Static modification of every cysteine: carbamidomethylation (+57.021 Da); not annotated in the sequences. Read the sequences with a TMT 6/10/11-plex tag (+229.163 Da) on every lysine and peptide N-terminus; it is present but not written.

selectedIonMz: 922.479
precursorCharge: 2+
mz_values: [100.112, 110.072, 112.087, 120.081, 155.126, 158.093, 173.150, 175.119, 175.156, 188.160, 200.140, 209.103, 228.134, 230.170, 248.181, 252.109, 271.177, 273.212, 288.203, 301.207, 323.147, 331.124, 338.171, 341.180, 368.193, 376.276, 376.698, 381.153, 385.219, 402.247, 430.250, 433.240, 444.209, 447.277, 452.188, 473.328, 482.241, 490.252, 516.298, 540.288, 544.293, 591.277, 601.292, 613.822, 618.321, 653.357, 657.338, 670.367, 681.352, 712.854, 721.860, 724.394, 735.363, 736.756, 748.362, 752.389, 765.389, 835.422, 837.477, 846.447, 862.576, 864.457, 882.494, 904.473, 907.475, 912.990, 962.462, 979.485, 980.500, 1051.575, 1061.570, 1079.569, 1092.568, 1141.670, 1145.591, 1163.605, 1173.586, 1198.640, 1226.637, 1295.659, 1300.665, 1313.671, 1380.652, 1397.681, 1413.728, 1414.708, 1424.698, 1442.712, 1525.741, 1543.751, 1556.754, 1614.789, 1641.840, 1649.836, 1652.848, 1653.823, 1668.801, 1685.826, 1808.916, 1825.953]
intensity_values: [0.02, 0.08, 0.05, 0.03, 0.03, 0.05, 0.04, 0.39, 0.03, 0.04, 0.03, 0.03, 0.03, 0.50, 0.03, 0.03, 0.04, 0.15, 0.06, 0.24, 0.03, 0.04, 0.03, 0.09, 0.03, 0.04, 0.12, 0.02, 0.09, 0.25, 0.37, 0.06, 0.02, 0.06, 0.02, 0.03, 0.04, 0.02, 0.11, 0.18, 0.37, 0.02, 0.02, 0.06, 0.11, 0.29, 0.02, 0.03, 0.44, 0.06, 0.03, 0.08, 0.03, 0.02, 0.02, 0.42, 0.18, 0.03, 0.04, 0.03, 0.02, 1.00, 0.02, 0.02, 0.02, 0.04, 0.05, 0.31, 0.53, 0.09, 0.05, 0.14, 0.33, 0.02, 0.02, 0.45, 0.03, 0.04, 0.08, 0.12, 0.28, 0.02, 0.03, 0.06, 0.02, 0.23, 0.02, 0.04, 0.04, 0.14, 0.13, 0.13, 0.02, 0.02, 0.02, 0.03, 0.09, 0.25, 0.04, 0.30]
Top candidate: AENHAIDVFSENLR
Confidence: near certain
Modified residues: only the fixed ones
Formula: C77[13C]4H127N22[15N]O26
Intensity explained: 83%
Backbone bonds with an ion: 13 of 13
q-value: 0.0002
Measured neutral mass: 1842.943 Da
Explained peaks: 110.072: imm(H); 112.087: imm(R-NH3); 120.081: imm(F); 158.093: y_1-NH3+; 175.119: y_1+; 200.140: internal-NL-CO; 209.103: internal-HA; 228.134: internal-NL; 230.170: cleaved tag; 252.109: internal-NH; 271.177: y_2-NH3+; 273.212: a_1+; 288.203: y_2+; 301.207: b_1+; 323.147: internal-NHA; 331.124: internal-SEN; 381.153: internal-ENH; 385.219: y_3-NH3+; 402.247: y_3+; 430.250: b_2+; 444.209: internal-SENL; 452.188: internal-ENHA; 482.241: b_7-NH3++; 516.298: a_3+; 540.288: b_8++; 544.293: b_3+; 601.292: y_5-NH3+; 613.822: b_9++; 618.321: y_5+; 653.357: a_4+; 657.338: b_10++; 681.352: b_4+; 712.854: b_11-H2O++; 721.860: b_11++; 724.394: a_5+; 735.363: b_5-NH3+; 748.362: y_6-NH3+; 752.389: b_5+; 765.389: y_6+; 835.422: b_13++; 846.447: y_7-H2O+; 864.457: y_7+; 962.462: y_8-NH3+; 979.485: y_8+; 980.500: b_7+; 1051.575: a_8+; 1079.569: b_8+; 1092.568: y_9+; 1145.591: y_10-H2O+; 1163.605: y_10+; 1198.640: a_9+; 1226.637: b_9+; 1295.659: b_10-H2O+; 1300.665: y_11+; 1313.671: b_10+; 1397.681: y_12-NH3+; 1414.708: y_12+; 1424.698: b_11-H2O+; 1442.712: b_11+; 1525.741: y_13-H2O+; 1543.751: y_13+; 1556.754: b_12+

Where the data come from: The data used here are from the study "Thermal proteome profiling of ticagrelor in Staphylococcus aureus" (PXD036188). The material is from Staphylococcus aureus. Conditions of this sample: tmt mix: ticagrelor doses and temperatures (2D thermal proteome profiling). The protease here was trypsin. The instrument used was Q Exactive.